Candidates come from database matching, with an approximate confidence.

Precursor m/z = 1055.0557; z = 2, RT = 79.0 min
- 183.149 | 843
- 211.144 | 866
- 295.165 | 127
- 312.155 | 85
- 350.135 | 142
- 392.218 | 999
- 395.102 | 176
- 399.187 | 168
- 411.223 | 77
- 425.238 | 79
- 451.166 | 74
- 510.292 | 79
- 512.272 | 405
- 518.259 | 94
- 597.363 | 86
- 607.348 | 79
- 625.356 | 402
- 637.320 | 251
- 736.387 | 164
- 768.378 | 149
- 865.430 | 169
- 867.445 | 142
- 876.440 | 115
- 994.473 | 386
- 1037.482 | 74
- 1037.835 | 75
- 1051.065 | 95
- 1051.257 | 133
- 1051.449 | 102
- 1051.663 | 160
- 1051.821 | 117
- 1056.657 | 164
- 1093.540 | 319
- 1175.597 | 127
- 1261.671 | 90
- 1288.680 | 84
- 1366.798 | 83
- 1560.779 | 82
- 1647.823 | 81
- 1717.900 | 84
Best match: SPDVLIPEPLAEVEEVPIY
Est. probability: 90%
Close rivals: none
PTMs: none | Elemental formula: C98H153N19O32 | Explained intensity: 38% | Protein's organism: Synechocystis sp. | Observed mass: 2108.097 Da | Residues whose order the peaks leave open: S1-V4, P7-E12, V13-V16, I18-Y19
Assigned peaks: 295.165 y2, 312.155 int PDV, 392.218 y3, 399.187 b4, 411.223 int EPLA, 425.238 int PDVL, 510.292 int PLAEV, 512.272 b5, 597.363 a6, 607.348 b6-18, 625.356 b6, 637.320 int PEPLAE, 1261.671 b12, 1717.900 b16

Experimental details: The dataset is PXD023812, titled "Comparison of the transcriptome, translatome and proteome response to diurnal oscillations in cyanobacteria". The sample was prepared from Synechocystis sp. PCC 6803 substr. GT-I. Recorded for this sample: strain: PCC 6803 substrain GT-I; material: cells; medium: BG-11; setting: turbidostat photobioreactor, artificial day-night light regime, 7% CO2. Digestion was done with trypsin. The measurements used Q Exactive HF as the mass spectrometer and HCD for fragmentation.